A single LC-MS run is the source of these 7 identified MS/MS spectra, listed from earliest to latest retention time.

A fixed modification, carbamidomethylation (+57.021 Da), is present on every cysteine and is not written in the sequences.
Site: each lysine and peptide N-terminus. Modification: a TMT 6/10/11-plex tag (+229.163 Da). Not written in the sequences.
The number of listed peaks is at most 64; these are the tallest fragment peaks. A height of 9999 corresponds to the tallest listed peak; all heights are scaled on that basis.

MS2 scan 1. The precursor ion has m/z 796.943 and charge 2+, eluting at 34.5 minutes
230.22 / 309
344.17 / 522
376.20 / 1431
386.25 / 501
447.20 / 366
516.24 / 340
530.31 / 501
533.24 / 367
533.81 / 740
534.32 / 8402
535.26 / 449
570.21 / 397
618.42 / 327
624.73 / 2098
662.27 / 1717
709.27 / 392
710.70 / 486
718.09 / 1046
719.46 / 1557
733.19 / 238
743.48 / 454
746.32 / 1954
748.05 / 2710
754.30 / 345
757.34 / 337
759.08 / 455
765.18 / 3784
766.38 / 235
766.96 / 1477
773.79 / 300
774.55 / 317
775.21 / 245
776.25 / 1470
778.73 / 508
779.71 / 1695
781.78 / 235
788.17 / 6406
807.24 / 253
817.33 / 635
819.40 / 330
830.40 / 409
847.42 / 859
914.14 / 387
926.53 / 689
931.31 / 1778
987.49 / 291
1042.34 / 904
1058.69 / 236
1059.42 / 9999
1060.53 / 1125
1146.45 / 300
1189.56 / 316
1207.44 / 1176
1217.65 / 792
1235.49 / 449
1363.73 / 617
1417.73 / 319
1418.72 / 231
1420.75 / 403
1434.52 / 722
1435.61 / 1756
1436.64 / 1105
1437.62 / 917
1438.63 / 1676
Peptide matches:
1. RFENAPDSAK: 99%
Chemical formula: C64[13C]8H115N17[15N]2O21 | Bonds covered: 8 of 9 | Source protein: ELKS/Rab6-interacting/CAST family member 1 (Erc1, Q99MI1) | Order not fixed by the main ion series: P6-D7
Peak annotations: y(1) (376.20); y(2) (447.20); y(3) (534.32); y(5) (746.32); y(6) (817.33); y(7) (931.31); y(9) (1207.44); b(1) (386.25); b(2) (533.24); b(3) (662.27); b(4) (776.25); b(5) (847.42); b(7) (1059.42); b(8) (1146.45); b(9) (1217.65); b(5)-NH3 (830.40); b(6)-H2O (926.53); a(5) (819.40); b(7)-NH3 or y(8)-H2O (1042.34); precursor-H2O²⁺ (788.17); y(3) 13C (535.26)

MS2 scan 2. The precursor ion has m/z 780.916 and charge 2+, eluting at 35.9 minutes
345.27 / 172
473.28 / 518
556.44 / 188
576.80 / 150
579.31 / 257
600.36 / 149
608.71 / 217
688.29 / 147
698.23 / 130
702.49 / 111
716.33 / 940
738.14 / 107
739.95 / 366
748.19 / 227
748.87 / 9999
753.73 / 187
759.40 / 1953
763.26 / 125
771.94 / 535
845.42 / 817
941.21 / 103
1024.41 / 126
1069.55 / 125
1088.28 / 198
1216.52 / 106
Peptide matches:
1. DFSHPQM[Oxidation]PK: 99%
Chemical formula: C64[13C]8H111N15[15N]2O19S | Bonds covered: 5 of 8 | Source protein: T-complex protein 1 subunit epsilon (Cct5, P80316) | Order not fixed by the main ion series: F2-S3, Q6-M7, P8-K9
Peak annotations: y(2) (473.28); y(4) (748.87); y(5) (845.42); y(8)²⁺ (608.71); b(3) (579.31); b(4) (716.33); precursor-H2O²⁺ (771.94)

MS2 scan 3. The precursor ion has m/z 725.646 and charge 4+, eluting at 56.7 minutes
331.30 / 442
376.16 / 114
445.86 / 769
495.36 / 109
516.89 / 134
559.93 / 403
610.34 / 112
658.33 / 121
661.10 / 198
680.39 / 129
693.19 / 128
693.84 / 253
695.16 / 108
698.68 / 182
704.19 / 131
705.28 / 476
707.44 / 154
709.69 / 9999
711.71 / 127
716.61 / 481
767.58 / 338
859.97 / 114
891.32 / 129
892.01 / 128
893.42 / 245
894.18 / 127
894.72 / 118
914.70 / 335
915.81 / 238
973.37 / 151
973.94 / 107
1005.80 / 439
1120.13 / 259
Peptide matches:
1. KTSDVETM[Oxidation]SSQSALALDERK: 90%
Chemical formula: C113[13C]12H214N29[15N]3O43S | Bonds covered: 3 of 19 | Source protein: Microtubule-associated protein 1B (Map1b, P14873) | Order not fixed by the main ion series: K1-E6, T7-M8, S9-D17, E18-K20
Peak annotations: y(3)²⁺ (331.30); y(12)²⁺ (767.58); b(6)²⁺ (559.93); b(17)²⁺ (1120.13)

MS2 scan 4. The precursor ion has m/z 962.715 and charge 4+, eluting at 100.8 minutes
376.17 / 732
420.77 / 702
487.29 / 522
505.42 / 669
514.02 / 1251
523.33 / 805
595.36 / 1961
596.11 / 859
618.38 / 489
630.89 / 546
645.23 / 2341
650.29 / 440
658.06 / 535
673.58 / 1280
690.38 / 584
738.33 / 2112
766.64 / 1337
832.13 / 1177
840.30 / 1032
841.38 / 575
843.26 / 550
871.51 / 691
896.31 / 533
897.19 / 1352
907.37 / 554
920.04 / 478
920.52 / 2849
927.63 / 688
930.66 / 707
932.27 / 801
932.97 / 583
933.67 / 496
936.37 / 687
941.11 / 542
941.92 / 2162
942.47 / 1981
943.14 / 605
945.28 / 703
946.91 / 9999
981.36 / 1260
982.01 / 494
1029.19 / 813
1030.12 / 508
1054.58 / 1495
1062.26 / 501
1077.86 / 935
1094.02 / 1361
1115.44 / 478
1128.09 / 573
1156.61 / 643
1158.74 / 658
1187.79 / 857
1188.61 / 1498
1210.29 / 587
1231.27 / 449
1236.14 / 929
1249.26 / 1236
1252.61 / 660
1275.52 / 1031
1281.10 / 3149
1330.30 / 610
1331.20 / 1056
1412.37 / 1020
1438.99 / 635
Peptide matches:
1. RAFVHWYVGEGMEEGEFSEAREDM[Oxidation]AALEK: 98%
Chemical formula: C164[13C]8H257N41[15N]2O53S2 | Bonds covered: 13 of 28 | Order not fixed by the main ion series: R1-H5, V8-G9, E14-E16, F17-D23, M24-A26
Peak annotations: y(1) (376.17); y(2) (505.42); y(3) (618.38); y(6) (907.37); y(13)²⁺ (871.51); y(16)²⁺ (1029.19); y(19)²⁺ (1187.79); y(22)²⁺ (1330.30); b(5) (840.30); b(5)²⁺ (420.77); b(6)²⁺ (514.02); b(7)²⁺ (595.36); b(9)²⁺ (673.58); b(10)²⁺ (738.33); b(11)²⁺ (766.64); b(12)²⁺ (832.13); b(26)³⁺ (1077.86); y(2)-H2O (487.29); b(5) 13C (841.38)

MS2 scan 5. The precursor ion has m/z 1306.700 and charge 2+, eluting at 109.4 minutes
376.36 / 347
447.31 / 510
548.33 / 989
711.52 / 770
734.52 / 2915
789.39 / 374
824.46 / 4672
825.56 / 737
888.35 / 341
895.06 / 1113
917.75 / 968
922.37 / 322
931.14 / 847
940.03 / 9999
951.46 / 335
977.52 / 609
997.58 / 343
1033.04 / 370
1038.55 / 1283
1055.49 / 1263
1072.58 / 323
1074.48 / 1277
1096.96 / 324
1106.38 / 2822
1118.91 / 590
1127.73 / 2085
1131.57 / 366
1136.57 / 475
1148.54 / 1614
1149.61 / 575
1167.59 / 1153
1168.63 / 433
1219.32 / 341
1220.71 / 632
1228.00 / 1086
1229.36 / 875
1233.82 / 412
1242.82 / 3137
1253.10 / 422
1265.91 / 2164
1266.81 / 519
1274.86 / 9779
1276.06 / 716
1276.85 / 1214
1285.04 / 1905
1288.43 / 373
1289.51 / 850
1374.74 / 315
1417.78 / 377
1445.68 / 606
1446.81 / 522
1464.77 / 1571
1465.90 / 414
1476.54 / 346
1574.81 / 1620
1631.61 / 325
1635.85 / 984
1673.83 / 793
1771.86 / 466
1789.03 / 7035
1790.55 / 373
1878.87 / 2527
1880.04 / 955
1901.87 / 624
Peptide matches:
1. EIFDSRGNPTVEVDLYTAK: 99%
Chemical formula: C111[13C]8H188N26[15N]2O37 | Bonds covered: 13 of 18 | Order not fixed by the main ion series: I2-F3, S5-R6, G7-N8, P9-V11
Peak annotations: y(1) (376.36); y(2) (447.31); y(3) (548.33); y(4) (711.52); y(5) (824.46); y(7) (1038.55); y(8) (1167.59); y(11) (1464.77); y(13) (1635.85); y(15) (1878.87); y(15)²⁺ (940.03); y(16)²⁺ (997.58); y(18)²⁺ (1127.73); b(4) (734.52); b(6) (977.52); b(8) (1148.54); b(11) (1445.68); b(12) (1574.81); b(13) (1673.83); b(14) (1789.03); b(14)²⁺ (895.06); b(15) (1901.87); b(15)²⁺ (951.46); b(16)²⁺ (1033.04); y(15)-H2O²⁺ (931.14); b(8)-NH3 (1131.57); b(14)-NH3 (1771.86); b(17)-H2O²⁺ (1074.48); a(11) (1417.78); y(5) 13C (825.56); y(8) 13C (1168.63); y(11) 13C (1465.90); y(15) 13C (1880.04)

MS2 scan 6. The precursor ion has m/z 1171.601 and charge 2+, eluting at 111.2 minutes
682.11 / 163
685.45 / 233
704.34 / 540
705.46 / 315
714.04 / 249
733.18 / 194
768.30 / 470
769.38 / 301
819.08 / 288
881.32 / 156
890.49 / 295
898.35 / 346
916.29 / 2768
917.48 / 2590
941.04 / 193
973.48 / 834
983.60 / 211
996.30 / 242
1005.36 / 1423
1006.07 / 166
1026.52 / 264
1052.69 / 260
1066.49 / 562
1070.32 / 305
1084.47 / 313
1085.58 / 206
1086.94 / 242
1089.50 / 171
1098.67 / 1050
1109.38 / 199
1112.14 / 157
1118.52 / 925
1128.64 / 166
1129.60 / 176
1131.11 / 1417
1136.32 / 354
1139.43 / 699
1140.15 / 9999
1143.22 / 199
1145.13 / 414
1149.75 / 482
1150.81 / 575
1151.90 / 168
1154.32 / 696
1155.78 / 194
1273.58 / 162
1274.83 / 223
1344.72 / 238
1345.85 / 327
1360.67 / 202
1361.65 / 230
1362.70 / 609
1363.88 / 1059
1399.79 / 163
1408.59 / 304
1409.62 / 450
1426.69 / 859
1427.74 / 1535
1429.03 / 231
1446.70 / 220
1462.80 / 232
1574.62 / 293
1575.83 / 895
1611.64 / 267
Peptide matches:
1. IM[Oxidation]YDLTSKPPGTTEWE: 99%
Chemical formula: C100[13C]8H166N20[15N]2O33S | Bonds covered: 5 of 15 | Source protein: GMP synthase [glutamine-hydrolyzing] (Gmps, Q3THK7) | Order not fixed by the main ion series: I1-D4, L5-T6, S7-K8, P10-E14, W15-E16
Peak annotations: y(7) (819.08); y(8) (916.29); y(10) (1360.67); y(12) (1574.62); b(4) (768.30); b(8) (1426.69); b(14)²⁺ (1005.36); y(6)-H2O (704.34); y(8)-H2O (898.35); b(8)-H2O (1408.59); b(8)-NH3 (1409.62); y(6)-H2O 13C (705.46); b(4) 13C (769.38)

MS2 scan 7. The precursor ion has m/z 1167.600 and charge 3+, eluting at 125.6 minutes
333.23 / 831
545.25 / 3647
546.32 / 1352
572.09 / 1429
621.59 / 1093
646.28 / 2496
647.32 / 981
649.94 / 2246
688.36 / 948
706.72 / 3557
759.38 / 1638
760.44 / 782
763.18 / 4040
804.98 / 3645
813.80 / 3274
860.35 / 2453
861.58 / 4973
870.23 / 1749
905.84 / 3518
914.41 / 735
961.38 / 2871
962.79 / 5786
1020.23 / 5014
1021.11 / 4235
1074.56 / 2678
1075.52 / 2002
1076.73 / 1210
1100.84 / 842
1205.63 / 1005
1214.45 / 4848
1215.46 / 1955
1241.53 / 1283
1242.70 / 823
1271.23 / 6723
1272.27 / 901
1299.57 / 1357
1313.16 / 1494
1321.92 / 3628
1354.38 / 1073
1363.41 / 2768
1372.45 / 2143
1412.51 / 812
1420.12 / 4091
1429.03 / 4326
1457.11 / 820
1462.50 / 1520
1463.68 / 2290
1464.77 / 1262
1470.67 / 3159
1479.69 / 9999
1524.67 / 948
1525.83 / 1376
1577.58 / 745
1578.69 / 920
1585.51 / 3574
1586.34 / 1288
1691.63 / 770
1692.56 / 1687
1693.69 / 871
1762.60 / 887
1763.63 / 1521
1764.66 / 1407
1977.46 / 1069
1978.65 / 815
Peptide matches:
1. TRSNPENNVGLITLANDCEVLTTLTPDTGR: 99%
Chemical formula: C143[13C]4H247N42[15N]O53S | Bonds covered: 19 of 29 | Source protein: 26S proteasome non-ATPase regulatory subunit 4 (Psmd4, O35226) | Order not fixed by the main ion series: T1-N4, P5-E6, C18-V20, P26-D27, T28-R30
Peak annotations: y(3) (333.23); y(5) (545.25); y(6) (646.28); y(7) (759.38); y(8) (860.35); y(9) (961.38); y(10) (1074.56); y(14) (1577.58); y(15) (1691.63); b(4) (688.36); b(6) (914.41); b(8)²⁺ (572.09); b(9) (1241.53); b(9)²⁺ (621.59); b(10)²⁺ (649.94); b(11)²⁺ (706.72); b(12) (1524.67); b(12)²⁺ (763.18); b(13)²⁺ (813.80); b(14)²⁺ (870.23); b(15)²⁺ (905.84); b(16)²⁺ (962.79); b(17)²⁺ (1020.23); b(20)²⁺ (1214.45); y(6) 13C (647.32); y(7) 13C (760.44); y(10) 13C (1075.52); b(9) 13C (1242.70)

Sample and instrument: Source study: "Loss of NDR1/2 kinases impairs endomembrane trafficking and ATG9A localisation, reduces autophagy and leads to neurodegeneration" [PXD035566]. The sample material stems from Mus musculus. Cleaved with trypsin. The fragmentation method was CID, and the measurements were made on Orbitrap Eclipse. Fragment masses are of low resolution, good to about 0.5 m/z.